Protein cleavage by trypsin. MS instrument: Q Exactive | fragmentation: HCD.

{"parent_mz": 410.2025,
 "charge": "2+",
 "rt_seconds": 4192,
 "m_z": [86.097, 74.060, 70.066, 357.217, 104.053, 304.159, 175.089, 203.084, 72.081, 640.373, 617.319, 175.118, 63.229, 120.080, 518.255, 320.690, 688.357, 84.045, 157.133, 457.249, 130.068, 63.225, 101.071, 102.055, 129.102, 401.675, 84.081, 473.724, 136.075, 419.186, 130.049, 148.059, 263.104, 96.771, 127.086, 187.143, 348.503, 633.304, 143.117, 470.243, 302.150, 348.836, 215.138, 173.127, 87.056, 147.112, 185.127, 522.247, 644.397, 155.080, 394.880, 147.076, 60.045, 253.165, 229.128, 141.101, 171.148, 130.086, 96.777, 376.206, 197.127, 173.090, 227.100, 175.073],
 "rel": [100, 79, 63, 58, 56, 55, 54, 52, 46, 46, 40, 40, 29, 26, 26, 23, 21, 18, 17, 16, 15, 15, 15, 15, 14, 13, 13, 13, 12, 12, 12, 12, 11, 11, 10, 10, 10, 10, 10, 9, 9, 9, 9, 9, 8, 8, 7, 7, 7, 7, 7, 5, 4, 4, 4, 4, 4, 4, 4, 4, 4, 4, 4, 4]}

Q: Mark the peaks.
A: 72.08 [imm V]; 84.05 [imm E-H2O]; 102.06 [imm E]; 104.05 [imm M]; 175.09 [a(2)]; 175.12 [y(1)]; 203.08 [b(2)]; 302.15 [b(3)]; 304.16 [y(2)]; 419.19 [y(3)]; 518.26 [y(4)]; 617.32 [y(5)]; 688.36 [y(6)]

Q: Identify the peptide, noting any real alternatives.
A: MAVVDER, firm

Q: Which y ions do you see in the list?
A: y1, y2, y3, y4, y5 and y6.

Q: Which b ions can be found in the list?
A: b2 and b3.